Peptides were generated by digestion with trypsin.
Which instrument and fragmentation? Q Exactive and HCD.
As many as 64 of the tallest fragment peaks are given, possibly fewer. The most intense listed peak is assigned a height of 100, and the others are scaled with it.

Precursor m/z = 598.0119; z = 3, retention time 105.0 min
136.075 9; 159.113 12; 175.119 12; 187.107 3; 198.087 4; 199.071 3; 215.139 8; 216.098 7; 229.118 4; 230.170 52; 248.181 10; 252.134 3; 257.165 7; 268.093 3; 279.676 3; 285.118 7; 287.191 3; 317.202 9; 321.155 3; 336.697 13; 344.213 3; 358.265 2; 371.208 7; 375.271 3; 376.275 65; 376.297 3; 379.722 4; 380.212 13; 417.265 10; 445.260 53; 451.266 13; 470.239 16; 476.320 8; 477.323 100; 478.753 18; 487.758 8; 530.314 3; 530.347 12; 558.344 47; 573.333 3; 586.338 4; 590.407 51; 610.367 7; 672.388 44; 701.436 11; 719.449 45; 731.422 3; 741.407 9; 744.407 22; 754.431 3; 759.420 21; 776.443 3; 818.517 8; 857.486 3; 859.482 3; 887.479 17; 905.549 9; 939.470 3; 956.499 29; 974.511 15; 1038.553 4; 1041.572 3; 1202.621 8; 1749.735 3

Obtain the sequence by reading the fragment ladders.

The precursor appears at m/z 598.0119 with charge 3+; its neutral mass is 1791.014 Da.

With water plus a proton (19.018) as the starting point, the y ladder from the C-terminus reads:
y1 376.275: +357.257 = K(+229.16)
y2 477.323: +101.048 = T
y3 590.407: +113.084 = L/I
y4 719.449: +129.042 = E
y5 818.517: +99.068 = V
y6 905.549: +87.032 = S
Delta mass, final y ion to intact peptide (MH+): 886.47 = residues left unassigned

b ions, from the N-terminus, starting at a proton (1.007):
b1 317.202: +316.195 = S with the terminal +229.16
b2 445.260: +128.058 = Q
b3 558.344: +113.084 = L/I
b4 672.388: +114.044 = N
b5 759.420: +87.032 = S
b6 887.479: +128.059 = Q
b7 974.511: +87.032 = S
b9 1202.621: +228.110 = a gap that could be D + L/I, or E + V, or M + P
Taking water and the last b ion from MH+ leaves 571.39 = residues left unassigned

Record: peptide [TMT6plex]-SQLNSQSVEITK[TMT6plex], matched; mass 1791.014 Da, calculated. Caveat: nothing in these steps tells L from I.

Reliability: almost certain
Interpreted peaks:
* 159.113 = SV-CO internal
* 187.107 = SV internal
* 198.087 = SQ-H2O internal
* 215.139 = IT internal
* 216.098 = SQ internal
* 229.118 = VE internal
* 230.170 = cleaved tag
* 287.191 = y3-NH3++
* 317.202 = b1
* 358.265 = y1-H2O
* 376.275 = y1
* 417.265 = a2
* 445.260 = b2
* 477.323 = y2
* 530.347 = a3
* 558.344 = b3
* 590.407 = y3
* 672.388 = b4
* 701.436 = y4-H2O
* 719.449 = y4
* 731.422 = a5
* 741.407 = b5-H2O
* 759.420 = b5
* 818.517 = y5
* 859.482 = a6
* 887.479 = b6
* 905.549 = y6
* 956.499 = b7-H2O
* 974.511 = b7
* 1202.621 = b9